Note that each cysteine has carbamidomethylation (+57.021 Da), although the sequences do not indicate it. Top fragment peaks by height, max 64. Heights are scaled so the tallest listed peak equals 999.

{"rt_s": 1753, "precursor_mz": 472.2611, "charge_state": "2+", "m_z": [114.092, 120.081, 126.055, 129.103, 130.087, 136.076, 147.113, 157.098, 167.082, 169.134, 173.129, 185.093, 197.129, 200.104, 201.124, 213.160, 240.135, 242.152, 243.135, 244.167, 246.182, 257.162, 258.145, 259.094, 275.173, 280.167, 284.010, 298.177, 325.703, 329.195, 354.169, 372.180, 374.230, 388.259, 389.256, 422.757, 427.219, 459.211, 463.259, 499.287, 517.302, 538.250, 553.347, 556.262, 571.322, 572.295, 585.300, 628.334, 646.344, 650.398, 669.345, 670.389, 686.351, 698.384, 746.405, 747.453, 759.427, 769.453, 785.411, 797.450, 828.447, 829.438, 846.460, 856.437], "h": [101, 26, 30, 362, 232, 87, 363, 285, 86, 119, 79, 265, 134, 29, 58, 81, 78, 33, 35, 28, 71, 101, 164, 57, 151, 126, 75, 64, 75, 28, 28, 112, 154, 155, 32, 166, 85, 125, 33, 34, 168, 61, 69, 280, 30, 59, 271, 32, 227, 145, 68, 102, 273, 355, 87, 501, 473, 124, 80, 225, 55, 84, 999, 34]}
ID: PSLEEIQK [secure]
Calculated monoisotopic mass: 942.5022 Da | Error: +5.8 ppm | Explained intensity: 60% | Species: Homo sapiens | Order taken from the database: none
Assignments:
129.103 → y(1)-H2O
130.087 → y(1)-NH3
147.113 → y(1)
157.098 → a(2)
167.082 → b(2)-H2O
173.129 → SL-CO internal
185.093 → b(2)
201.124 → SL internal
242.152 → IQ internal
243.135 → LE internal
257.162 → y(2)-H2O
258.145 → y(2)-NH3
259.094 → EE internal
275.173 → y(2)
280.167 → b(3)-H2O
298.177 → b(3)
354.169 → LEE-H2O internal
372.180 → LEE internal
388.259 → y(3)
427.219 → b(4)
459.211 → SLEE internal
463.259 → parent-H2O^2
499.287 → y(4)-H2O
517.302 → y(4)
538.250 → b(5)-H2O
556.262 → b(5)
628.334 → y(5)-H2O
646.344 → y(5)
669.345 → b(6)
759.427 → y(6)
828.447 → y(7)-H2O
829.438 → y(7)-NH3
846.460 → y(7)

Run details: organism=Homo sapiens. Fragmentation was done with HCD.